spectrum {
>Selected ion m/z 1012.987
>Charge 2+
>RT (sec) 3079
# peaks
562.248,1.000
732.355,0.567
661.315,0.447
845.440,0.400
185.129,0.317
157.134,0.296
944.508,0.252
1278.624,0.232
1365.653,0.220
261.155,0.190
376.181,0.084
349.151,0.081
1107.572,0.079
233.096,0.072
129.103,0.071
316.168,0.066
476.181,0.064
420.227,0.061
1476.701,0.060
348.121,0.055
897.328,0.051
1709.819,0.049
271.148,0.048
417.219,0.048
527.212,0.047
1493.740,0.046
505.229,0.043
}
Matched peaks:
129.10	y1-H2O
157.13	a2
185.13	b2
233.10	int MT
261.16	y2
316.17	b3
348.12	int MTD
376.18	y3
417.22	b4
476.18	int MTDQ
505.23	y4
562.25	y5
661.32	y6
732.36	y7
845.44	y8
944.51	y9
1107.57	y10
1278.62	y12
1365.65	y13
1476.70	y14-NH3
1493.74	y14
1709.82	y16
Proposed peptides:
- AIMTDQSGNYVLAVGEDNK: 99%
PTMs: none | Formula: C85H137N23O32S | Monoisotopic mass: 2023.9521 Da | Matched intensity: 94% | Bonds covered: 15 of 18 | Protein: HlyD family secretion protein (BruAb2_0846, Q577E6) | Residues: 332-350 | Taxon: Brucella abortus | Observed mass: 2023.959 Da | Order not shown by the fragments: A1-I2, G8-N9, N18-K19

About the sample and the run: Source organism: Brucella abortus. Conditions of this sample: strain: 104-M; material: cells. The proteins had been digested by trypsin. Spectra from Q Exactive.